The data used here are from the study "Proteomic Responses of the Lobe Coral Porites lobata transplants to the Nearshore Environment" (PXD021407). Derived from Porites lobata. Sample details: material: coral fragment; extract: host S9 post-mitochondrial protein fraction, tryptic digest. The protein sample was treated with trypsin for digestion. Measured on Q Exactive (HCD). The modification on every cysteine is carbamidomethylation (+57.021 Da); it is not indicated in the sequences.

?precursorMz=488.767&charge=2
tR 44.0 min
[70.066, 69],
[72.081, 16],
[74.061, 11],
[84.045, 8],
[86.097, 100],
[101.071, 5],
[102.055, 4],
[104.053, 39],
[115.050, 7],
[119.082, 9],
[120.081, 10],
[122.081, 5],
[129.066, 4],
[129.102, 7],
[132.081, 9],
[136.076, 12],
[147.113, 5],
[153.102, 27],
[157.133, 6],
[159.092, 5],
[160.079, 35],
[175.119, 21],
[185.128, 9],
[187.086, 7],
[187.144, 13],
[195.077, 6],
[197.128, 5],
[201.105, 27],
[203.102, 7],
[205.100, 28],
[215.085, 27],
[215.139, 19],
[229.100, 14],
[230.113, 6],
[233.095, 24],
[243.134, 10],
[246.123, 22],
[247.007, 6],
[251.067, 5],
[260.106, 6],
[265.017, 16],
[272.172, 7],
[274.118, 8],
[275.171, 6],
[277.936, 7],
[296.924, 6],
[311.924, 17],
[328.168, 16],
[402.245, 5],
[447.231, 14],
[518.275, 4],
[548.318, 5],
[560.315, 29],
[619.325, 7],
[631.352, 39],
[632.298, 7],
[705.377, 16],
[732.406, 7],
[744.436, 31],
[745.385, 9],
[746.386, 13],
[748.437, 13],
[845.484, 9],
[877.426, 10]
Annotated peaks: L/I immonium = 86.097, y6 = 631.352, M immonium = 104.053, y7 = 744.436, y5 = 560.315, a2 = 205.100, b2-H2O = 215.085, b2 = 233.095, y1 = 175.119, b3-H2O = 328.168, y4 = 447.231, T immonium = 74.061, y8 = 845.484
Best match: MTLALNSAR
Assignment confidence: 99%
Alternatives: none
Chemical formula: C40H73N13O13S | Bond coverage: 6 of 8 | From protein: Plastin-3 (PLOB_00006418, A0ABN8N8U2) | Residues: 749-757 | Precursor neutral mass: 975.519 Da | Termini: one end was not made by the enzyme